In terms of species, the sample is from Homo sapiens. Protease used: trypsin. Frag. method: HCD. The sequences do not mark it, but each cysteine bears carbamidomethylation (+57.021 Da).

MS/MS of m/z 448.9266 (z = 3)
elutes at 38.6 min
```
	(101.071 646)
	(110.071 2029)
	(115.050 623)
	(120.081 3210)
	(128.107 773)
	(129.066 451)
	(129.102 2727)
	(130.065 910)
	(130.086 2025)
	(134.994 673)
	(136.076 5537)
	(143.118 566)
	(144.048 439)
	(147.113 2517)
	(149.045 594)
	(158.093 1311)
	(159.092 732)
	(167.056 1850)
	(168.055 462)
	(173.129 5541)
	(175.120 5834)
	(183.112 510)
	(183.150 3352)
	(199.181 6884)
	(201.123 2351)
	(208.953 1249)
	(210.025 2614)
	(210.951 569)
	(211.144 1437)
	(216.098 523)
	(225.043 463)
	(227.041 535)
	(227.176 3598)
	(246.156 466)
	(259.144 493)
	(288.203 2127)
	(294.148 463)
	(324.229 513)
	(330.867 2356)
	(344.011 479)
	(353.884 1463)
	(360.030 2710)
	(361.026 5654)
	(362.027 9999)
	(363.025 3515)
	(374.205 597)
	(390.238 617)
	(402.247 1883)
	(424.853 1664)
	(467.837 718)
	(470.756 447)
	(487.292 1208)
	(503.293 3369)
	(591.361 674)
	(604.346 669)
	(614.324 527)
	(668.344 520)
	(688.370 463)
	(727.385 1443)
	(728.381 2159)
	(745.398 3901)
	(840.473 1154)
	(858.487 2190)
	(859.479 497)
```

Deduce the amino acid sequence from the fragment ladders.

With a charge of 3+, the precursor at m/z 448.9266 amounts to 1343.758 Da as a neutral molecule.

y series, C-terminal residue first, counted from water plus a proton (19.018):
y1 175.120: +156.102 = R
y2 288.203: +113.083 = L/I
y3 402.247: +114.044 = N
y4 503.293: +101.046 = T
y6 688.370: +185.077 = tentatively A + N, or G + Q, order unknown
y7 745.398: +57.028 = G
y8 858.487: +113.089 = L/I
MH+ minus the last y ion: 486.28 = a gap of unknown composition

Beginning at a proton (1.007), read the b ions from the N-terminus:
b2 227.176: +226.169 = maybe L/I + L/I
b3 390.238: +163.062 = Y
b4 487.292: +97.054 = P

These singly charged ions give only part of the sequence: <226.169>YPLG<185.077>TNLR. Each L may be isoleucine.

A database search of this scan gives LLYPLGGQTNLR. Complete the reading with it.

Gap 226.169 -> LL (226.168)
Gap 185.077 -> GQ (185.080)
Peptide mass: 1343.756 Da (calculated).

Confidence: very high, 99%
Ions assigned:
y1	175.120
y2	288.203
y3	402.247
y4	503.293
y6	688.370
y7	745.398
y8	858.487
b2	227.176
b3	390.238
b4	487.292
y1-NH3	158.093
y5-NH3	614.324
y7-H2O	727.385
y8-H2O	840.473
a2	199.181
LYP internal	374.205
immonium Q	101.071
immonium Y	136.076